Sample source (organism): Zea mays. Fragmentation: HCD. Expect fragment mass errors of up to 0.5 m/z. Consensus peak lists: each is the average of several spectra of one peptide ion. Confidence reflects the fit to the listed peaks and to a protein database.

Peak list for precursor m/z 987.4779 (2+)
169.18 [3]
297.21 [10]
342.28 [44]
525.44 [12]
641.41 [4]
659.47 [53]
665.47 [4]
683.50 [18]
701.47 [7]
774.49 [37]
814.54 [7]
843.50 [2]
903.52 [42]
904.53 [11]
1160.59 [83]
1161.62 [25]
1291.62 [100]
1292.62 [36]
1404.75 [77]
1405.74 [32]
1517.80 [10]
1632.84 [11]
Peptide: DLLDILMDAAEDANAEVR - 90%
Modified residues: none
Formula: C82H136N22O32S
Calculated mass: 1972.9412 Da
Explained intensity: 95%
Residues the ladder does not order: D1-L3, D8-A10, A13-R18
Assigned peaks: [(342.28, "b3"), (641.41, "y6-H2O"), (659.47, "y6"), (665.47, "b6-H2O"), (683.50, "b6"), (774.49, "y7"), (814.54, "b7"), (903.52, "y8"), (904.53, "y8 iso1"), (1160.59, "y11"), (1161.62, "y11 iso1"), (1291.62, "y12"), (1292.62, "y12 iso1"), (1404.75, "y13"), (1405.74, "y13 iso1"), (1517.80, "y14"), (1632.84, "y15")]